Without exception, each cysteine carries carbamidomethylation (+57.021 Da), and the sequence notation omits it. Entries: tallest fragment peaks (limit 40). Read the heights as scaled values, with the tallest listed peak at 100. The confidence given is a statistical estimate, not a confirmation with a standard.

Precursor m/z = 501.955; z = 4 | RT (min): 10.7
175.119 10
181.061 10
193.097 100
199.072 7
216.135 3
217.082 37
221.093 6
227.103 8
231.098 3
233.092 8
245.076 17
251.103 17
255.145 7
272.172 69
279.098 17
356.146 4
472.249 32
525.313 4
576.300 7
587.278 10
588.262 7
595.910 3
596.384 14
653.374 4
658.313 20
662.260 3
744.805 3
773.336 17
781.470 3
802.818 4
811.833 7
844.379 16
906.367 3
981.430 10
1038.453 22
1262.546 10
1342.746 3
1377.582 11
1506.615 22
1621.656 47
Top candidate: GYYDEDSHGHADADAQ(+0.98)PR, secure
PTMs: deamidation on Q16; Calculated monoisotopic mass: 2003.7882 Da; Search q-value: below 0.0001; Species: Sordaria macrospora
Annotated peaks:
175.119 y1+
193.097 a2+
217.082 int(DE-CO)
221.093 b2+
227.103 int(Q(+0.98)P)
245.076 int(DE)
251.103 int(YD-CO)
255.145 y2-NH3+
272.172 y2+
279.098 int(YD)
472.249 y4+
587.278 y5+
588.262 y11++
658.313 y6+
744.805 y14-H2O++
773.336 y7+
802.818 y15-NH3++
844.379 y8+
981.430 y9+
1038.453 y10+
1262.546 y12+
1377.582 y13+
1506.615 y14+
1621.656 y15+

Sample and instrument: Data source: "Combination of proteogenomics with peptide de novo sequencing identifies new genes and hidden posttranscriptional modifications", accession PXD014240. This sample is of Sordaria macrospora origin. Enzymatic digestion was performed using trypsin.